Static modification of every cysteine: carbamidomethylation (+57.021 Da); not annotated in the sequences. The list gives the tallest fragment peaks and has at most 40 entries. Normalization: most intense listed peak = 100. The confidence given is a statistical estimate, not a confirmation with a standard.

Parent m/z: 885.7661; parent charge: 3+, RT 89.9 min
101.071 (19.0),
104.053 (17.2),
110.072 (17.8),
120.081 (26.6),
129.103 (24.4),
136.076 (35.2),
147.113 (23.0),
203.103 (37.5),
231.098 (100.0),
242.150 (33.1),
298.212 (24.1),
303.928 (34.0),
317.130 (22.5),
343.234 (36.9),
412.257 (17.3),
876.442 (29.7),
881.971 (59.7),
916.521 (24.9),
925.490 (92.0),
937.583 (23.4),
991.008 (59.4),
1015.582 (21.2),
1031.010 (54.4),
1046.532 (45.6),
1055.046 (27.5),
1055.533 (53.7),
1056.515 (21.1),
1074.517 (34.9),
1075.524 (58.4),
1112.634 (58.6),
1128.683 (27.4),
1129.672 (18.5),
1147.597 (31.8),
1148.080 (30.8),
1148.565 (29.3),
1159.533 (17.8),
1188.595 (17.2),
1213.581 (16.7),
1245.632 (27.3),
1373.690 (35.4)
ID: TEMGQQMSPSELSHPVPLSFEPVK
Estimated confidence: probable, 90%
Modifications: none
Elemental formula: C116H183N29O38S2
Share of listed intensity explained: 52%
Cleavages seen: 10 of 23
Protein: Tripartite motif-containing protein 14 (Trim14, Q8BVW3)
Residues: 184-207
Order not fixed by the main ion series: T1-E2, M3-Q5, P9-H14, P17-E21, P22-V23
Peaks accounted for: imm Q (101.071), imm M (104.053), imm H (110.072), imm F (120.081), y1-H2O (129.103), y1 (147.113), a2 (203.103), b2 (231.098), int. MGQ (317.130), y3 (343.234), y16++ (881.971), y8 (916.521), y17++ (925.490), y18++ (991.008), y9 (1015.582), y19-NH3++ (1046.532), y19++ (1055.046), y10 (1112.634)

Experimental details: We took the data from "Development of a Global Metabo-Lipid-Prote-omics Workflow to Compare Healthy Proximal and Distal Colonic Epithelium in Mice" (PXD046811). The sample derives from Mus musculus. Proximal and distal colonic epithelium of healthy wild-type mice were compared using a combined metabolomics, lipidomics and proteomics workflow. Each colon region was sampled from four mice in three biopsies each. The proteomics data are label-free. Conditions of this sample: genotype: wild type; health: healthy. Protein digestion was performed with trypsin. Fragment spectra were generated by HCD and measured on Q Exactive HF-X.